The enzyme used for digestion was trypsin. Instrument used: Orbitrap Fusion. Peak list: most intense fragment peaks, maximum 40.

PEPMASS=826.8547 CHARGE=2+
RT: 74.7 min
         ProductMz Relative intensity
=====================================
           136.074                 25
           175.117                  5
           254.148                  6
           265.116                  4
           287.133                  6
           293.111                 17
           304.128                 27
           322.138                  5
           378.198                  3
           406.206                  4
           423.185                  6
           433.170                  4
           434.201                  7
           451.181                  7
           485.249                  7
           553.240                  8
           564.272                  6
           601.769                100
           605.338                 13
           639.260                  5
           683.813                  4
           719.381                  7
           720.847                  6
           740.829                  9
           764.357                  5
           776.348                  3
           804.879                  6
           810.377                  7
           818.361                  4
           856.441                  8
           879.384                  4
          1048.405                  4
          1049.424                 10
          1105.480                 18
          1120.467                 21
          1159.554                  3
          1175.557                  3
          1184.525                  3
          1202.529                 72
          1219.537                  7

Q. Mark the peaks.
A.
  136.074 imm. Y
  265.116 TY internal
  293.111 YE internal
  304.128 b(3)-H2O
  322.138 b(3)
  378.198 y(4)
  423.185 a(4)
  433.170 b(4)-H2O
  451.181 b(4)
  553.240 y(10)++
  564.272 y(5)
  601.769 y(11)++
  639.260 PPEDAE internal
  764.357 y(7)
  879.384 y(8)
  1105.480 y(10)
  1184.525 y(11)-H2O
  1202.529 y(11)

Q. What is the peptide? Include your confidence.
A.
1. GTYEPPEDAEWGSSK (99%)